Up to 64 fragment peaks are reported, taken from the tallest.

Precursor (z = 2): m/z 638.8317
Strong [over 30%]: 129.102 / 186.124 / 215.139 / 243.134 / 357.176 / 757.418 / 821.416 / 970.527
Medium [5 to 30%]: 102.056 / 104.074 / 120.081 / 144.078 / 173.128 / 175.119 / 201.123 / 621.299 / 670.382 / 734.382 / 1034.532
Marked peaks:
mz,ion
175.12,y1+
621.30,y5+
734.38,y6+
821.42,y7+
1034.53,y9+
243.13,b2+
357.18,b3+
757.42,y7-CH4SO+
970.53,y9-CH4SO+
215.14,a2+
173.13,internal SL-CO
201.12,internal SL
102.06,Imm-E
Likeliest peptide: LENVSLEM[+15.9949]LGR
Assignment confidence: 99%
Modifications: oxidation on M8
Formula: C53H93N15O19S
Error: -0.3 ppm
Bond coverage: 6 of 10
Protein: Chaperonin GroEL (groEL, B8H163)
Residues: 309-319
Observed mass: 1275.649 Da
Order taken from the database: L1-E2, E7-G10

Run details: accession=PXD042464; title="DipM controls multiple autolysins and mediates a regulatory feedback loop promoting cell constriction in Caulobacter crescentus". Origin (species): Caulobacter vibrioides. Sample conditions: strain: NA1000 derivative; material: cells; extract: anti-FLAG co-immunoprecipitation after formaldehyde crosslinking. Digestion protease: trypsin. Acquired on Q Exactive Plus with HCD.